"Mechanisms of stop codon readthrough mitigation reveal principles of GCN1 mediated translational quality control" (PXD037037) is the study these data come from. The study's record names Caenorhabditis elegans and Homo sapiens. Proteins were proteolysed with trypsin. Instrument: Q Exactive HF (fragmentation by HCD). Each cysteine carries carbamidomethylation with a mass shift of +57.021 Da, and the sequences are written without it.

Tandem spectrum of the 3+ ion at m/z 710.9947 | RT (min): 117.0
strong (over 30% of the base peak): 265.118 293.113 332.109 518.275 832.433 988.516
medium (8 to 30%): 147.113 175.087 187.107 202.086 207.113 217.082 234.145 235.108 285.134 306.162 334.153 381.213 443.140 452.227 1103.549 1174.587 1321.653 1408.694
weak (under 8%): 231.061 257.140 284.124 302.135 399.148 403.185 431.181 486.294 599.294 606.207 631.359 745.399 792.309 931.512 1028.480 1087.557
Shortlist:
- YETDDVSFADGVSNIHFSK - 0.99
Mods: none | Theoretical neutral mass: 2129.9542 Da | Explained intensity: 84% | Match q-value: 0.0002 | Protein match: glucuronosyltransferase (ugt-29, H2L0C9) | Species: Caenorhabditis elegans
Fragment annotation: y1 +K at 147.113, y2 +S at 234.145, y3 +F at 381.213, y4 +H at 518.275, y5 +I at 631.359, y6 +N at 745.399, y7 +S at 832.433, y9 +GV at 988.516, y10 +D at 1103.549, y11 +A at 1174.587, y12 +F at 1321.653, y13 +S at 1408.694, b2 +YE at 293.113, b5-H2O at 606.207, b7-H2O at 792.309, a2 at 265.118, internal VS at 187.107, internal SF-CO at 207.113, internal TD at 217.082, internal DD at 231.061, internal SF at 235.108, internal HF-CO at 257.140, internal DVS-H2O at 284.124, internal HF at 285.134, internal DVS at 302.135, internal TDD at 332.109, internal TDDV at 431.181, internal SNIH at 452.227